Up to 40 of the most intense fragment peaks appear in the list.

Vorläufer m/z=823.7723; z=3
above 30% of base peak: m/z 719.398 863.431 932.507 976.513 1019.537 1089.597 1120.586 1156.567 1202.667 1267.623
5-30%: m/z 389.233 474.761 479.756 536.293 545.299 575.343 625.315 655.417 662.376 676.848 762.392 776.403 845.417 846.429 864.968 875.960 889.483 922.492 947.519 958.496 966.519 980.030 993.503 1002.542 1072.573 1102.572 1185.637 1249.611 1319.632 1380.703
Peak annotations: 389.233: y3 +IEK | 575.343: y5 +SV | 662.376: y6 +S | 719.398: y7 +G | 932.507: y9 +NV | 1019.537: y10 +S | 1120.586: y11 +T | 1267.623: y12 +M[Oxidation] | 1380.703: y13 +I | 762.392: b6 | 863.431: b7 +T | 976.513: b8 +L | 1089.597: b9 +L | 545.299: b9++ | 1202.667: b10 +I | 875.960: b15++ | 1102.572: y11-H2O | 1249.611: y12-H2O | 625.315: y12-H2O++ | 845.417: b7-H2O | 958.496: b8-H2O | 479.756: b8-H2O++ | 1072.573: b9-NH3 | 536.293: b9-H2O++ | 1185.637: b10-NH3
Candidate: TVDFK[Carbamidomethyl]NTLLIM[Oxidation]TSNVGSSVIEK
How sure: 50%
Close rivals: TVD[Carbamidomethyl]FKNTLLIM[Oxidation]TSNVGSSVIEK, 15%
These differ only in where the modification sits.
Measured neutral mass: 2468.295 Da

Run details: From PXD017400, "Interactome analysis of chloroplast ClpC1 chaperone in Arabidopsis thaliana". In terms of species, the sample is from Arabidopsis thaliana. Peptides were produced with trypsin as the protease. The spectra were recorded on Q Exactive.